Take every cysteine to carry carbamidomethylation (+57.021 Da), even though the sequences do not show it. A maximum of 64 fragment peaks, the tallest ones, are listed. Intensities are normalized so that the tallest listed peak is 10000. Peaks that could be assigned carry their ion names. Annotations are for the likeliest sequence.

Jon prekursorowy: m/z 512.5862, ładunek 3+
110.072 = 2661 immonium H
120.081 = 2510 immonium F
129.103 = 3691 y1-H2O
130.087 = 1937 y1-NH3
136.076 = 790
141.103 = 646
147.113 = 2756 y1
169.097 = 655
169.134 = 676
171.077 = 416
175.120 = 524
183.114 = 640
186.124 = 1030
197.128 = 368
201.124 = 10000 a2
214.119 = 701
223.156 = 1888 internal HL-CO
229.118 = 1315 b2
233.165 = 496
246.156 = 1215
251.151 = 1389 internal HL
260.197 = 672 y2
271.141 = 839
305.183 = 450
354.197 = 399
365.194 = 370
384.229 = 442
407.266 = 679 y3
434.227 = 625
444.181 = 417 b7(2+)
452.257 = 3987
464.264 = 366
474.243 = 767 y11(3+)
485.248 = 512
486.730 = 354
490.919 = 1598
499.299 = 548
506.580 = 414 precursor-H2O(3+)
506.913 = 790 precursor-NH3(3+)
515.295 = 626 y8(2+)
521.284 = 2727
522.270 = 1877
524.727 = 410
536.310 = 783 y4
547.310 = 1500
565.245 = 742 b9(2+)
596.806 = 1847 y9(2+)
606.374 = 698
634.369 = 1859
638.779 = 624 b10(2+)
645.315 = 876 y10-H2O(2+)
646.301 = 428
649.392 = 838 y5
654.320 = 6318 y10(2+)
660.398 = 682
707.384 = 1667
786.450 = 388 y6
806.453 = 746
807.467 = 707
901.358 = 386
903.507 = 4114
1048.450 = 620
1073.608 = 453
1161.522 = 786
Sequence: DLDM(+31.99)KDHLEFLK - 0.90
Mods: dioxidation on M4
Chemical formula: C67H106N16O23S
Calculated monoisotopic mass: 1534.7337 Da
Precursor mass error: +2.0 ppm
Intensity explained: 54%
Precursor neutral mass: 1534.737 Da

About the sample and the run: Organism(s): Saccharomyces cerevisiae. Proteins were cut into peptides with trypsin. Recorded with HCD fragmentation (instrument: Q Exactive).